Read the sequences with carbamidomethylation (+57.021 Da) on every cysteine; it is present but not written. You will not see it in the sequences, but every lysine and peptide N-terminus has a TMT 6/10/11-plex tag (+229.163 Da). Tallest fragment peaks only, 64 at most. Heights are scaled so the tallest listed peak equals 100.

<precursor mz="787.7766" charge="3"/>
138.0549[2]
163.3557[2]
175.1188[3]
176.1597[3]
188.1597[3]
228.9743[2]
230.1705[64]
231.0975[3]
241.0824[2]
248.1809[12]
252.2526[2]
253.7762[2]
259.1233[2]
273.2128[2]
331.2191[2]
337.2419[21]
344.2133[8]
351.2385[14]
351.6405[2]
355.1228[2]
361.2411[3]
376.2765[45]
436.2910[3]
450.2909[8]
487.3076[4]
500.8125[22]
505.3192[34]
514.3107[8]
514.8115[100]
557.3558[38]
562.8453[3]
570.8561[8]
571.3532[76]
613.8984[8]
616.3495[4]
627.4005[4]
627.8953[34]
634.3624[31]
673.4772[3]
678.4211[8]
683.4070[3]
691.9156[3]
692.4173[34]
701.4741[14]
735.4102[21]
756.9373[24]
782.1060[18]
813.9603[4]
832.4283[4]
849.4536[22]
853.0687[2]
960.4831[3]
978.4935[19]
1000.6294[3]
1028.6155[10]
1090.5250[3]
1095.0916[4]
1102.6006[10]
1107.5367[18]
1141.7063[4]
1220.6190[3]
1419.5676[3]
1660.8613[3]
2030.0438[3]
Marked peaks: cleaved tag 230.1705; int(TE) 231.0975; b1 344.2133; b2(2+) 351.2385; y1 376.2765; b4(2+) 450.2909; y2-H2O 487.3076; y2 505.3192; b5(2+) 514.8115; b6-NH3(2+) 562.8453; b6(2+) 571.3532; y3-H2O 616.3495; b7(2+) 627.8953; y3 634.3624; a2 673.4772; b8-H2O(2+) 683.4070; b8(2+) 692.4173; b2 701.4741; y4 735.4102; b9(2+) 756.9373; p-NH3(3+) 782.1060; b10(2+) 813.9603; y5-NH3 832.4283; y5 849.4536; y6-H2O 960.4831; y6 978.4935; b5 1028.6155; y7 1107.5367; b6 1141.7063; y8 1220.6190; y12 1660.8613
Suggested sequence: NKPTELLEENTEEK (very high)
Modified residues: only the fixed ones
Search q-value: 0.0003
From protein: Golgin subfamily A member 4 (GOLGA4, Q13439)
Residues: 1894-1907
Stretches of unproven order: P3-T4

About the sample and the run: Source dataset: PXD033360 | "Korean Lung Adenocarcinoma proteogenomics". The sample was obtained from Homo sapiens. Recorded for this sample: material: lung tissue; clinical group: never-smoker lung adenocarcinoma without EGFR or ALK alteration; extract: tryptic peptides, high-pH reversed-phase fraction, global proteome; fraction: 6. Protease for the digest: trypsin. For these measurements the instrument was Q Exactive and fragmentation was done by HCD.